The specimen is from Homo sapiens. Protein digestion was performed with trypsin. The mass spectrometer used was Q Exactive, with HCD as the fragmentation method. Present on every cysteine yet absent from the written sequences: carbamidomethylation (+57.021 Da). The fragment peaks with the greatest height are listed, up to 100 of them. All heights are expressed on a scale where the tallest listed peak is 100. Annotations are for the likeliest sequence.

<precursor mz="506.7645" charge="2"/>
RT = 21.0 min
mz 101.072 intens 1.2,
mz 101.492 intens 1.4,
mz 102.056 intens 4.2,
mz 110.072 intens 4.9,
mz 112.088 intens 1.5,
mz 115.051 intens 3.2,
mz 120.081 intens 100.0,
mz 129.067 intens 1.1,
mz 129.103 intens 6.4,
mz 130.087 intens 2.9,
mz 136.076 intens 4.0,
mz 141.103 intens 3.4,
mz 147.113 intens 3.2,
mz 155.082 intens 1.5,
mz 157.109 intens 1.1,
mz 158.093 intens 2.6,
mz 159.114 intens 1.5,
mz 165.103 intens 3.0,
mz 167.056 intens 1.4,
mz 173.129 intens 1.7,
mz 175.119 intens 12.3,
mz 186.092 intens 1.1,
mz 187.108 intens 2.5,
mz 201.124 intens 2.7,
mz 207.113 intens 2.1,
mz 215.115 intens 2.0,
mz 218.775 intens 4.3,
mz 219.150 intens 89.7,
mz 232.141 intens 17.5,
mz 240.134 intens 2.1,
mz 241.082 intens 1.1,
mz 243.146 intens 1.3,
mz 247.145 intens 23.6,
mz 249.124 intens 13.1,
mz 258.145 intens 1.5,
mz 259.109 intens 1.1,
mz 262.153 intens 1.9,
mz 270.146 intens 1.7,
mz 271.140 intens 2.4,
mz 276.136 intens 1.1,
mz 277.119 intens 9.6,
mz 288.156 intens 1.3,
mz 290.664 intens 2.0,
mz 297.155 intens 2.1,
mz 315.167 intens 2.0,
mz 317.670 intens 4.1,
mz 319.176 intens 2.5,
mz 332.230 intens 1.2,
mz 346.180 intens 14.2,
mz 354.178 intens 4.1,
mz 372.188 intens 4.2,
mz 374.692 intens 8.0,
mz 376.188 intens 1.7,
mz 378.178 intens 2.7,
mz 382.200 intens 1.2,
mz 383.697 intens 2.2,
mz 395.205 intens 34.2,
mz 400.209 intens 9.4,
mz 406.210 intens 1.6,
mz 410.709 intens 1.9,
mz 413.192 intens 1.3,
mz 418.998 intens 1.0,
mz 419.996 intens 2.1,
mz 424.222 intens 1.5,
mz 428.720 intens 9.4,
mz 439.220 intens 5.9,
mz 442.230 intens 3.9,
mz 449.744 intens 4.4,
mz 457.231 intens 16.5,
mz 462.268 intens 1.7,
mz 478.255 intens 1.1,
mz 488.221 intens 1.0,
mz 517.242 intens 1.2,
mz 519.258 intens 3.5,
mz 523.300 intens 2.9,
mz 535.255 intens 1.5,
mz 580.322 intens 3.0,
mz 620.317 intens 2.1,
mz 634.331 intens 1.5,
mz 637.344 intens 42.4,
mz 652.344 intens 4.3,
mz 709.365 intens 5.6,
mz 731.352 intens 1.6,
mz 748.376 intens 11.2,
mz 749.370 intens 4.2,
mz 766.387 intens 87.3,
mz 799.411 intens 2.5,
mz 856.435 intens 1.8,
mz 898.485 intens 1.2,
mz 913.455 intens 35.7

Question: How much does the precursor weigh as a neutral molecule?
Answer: (m/z − 1.00728) × 2 = 1011.514 Da.

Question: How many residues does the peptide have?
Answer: 7 residues long.

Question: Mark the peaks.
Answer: 175.119 y1+ +R | 232.141 y2+ +G | 395.205 y3+ +Y | 637.344 y4+ +K(+114.04) | 319.176 y4++ | 766.387 y5+ +E | 383.697 y5++ | 913.455 y6+ +F | 457.231 y6++ | 247.145 b2+ +VF | 376.188 b3+ +E | 157.109 y1-H2O+ | 158.093 y1-NH3+ | 215.115 y2-NH3+ | 378.178 y3-NH3+ | 620.317 y4-NH3+ | 748.376 y5-H2O+ | 374.692 y5-H2O++ | 219.150 a2+ | 249.124 int FE-CO | 259.109 int FE-H2O | 277.119 int FE | 354.178 int EK(+114.04)-H2O | 372.188 int EK(+114.04) | 406.210 int K(+114.04)Y | 517.242 int EK(+114.04)Y-H2O | 519.258 int FEK(+114.04) | 535.255 int EK(+114.04)Y | 102.056 imm(E) | 112.088 imm(R-NH3) | 120.081 imm(F) | 136.076 imm(Y)

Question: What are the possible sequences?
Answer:
1. VFEK(+114.04)YGR | 0.99

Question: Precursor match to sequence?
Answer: The expected m/z is 506.7642, making the error +0.7 ppm.